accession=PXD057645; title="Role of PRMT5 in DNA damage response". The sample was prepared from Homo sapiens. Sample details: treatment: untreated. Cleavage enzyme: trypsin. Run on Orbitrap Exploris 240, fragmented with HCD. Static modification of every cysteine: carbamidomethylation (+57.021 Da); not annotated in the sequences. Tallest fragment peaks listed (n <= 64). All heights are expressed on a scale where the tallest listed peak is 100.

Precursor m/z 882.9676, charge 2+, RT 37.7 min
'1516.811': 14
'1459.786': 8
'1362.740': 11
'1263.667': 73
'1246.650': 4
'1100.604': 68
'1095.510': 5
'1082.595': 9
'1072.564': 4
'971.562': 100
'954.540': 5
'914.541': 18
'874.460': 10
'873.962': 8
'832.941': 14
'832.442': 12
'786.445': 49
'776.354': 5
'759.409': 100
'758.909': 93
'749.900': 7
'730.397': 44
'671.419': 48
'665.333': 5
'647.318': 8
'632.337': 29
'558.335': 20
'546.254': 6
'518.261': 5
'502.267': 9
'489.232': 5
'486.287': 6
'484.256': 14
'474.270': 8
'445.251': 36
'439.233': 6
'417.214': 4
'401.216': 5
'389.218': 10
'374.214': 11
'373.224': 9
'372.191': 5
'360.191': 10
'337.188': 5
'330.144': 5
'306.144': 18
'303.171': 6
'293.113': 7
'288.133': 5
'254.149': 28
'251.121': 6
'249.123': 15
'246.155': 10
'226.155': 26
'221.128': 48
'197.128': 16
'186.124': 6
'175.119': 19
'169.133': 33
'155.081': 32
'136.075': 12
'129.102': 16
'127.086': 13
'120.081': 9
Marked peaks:
175.119	y1
246.155	y2
374.214	y3
445.251	y4
558.335	y5
671.419	y6
786.445	y7
914.541	y8
971.562	y9
486.287	y9²⁺
1100.604	y10
1263.667	y11
632.337	y11²⁺
1362.740	y12
1459.786	y13
730.397	y13²⁺
1516.811	y14
758.909	y14²⁺
832.442	y15²⁺
249.123	b2
306.144	b3
502.267	b5
665.333	b6
954.540	y9-NH3
1082.595	y10-H2O
1246.650	y11-NH3
749.900	y14-H2O²⁺
288.133	b3-H2O
484.256	b5-H2O
647.318	b6-H2O
776.354	b7-H2O
221.128	a2
474.270	a5
873.962	precursor-H2O²⁺
874.460	precursor-NH3²⁺
127.086	int(GP-CO)
155.081	int(GP)
169.133	int(PV-CO)
186.124	int(GK)
197.128	int(PV)
254.149	int(GPV)
293.113	int(YE)
360.191	int(PVY)
401.216	int(FGPV)
417.214	int(GPVY)
489.232	int(PVYE)
546.254	int(PVYEG)
120.081	F immonium
136.075	Y immonium
759.409	y14²⁺ iso1
832.941	y15²⁺ iso1
Candidates, best first:
* TFGPVYEGKDLIAQAR (0.99)
Modifications: none | Molecular formula: C80H125N21O24 | Precursor error: +0.0 ppm | Cleavages seen: 15 of 15 | From protein: ATP-dependent RNA helicase DDX50 (DDX50, Q9BQ39) | Protein positions: 167-182 | Protein's organism: Homo sapiens | Neutral mass: 1763.921 Da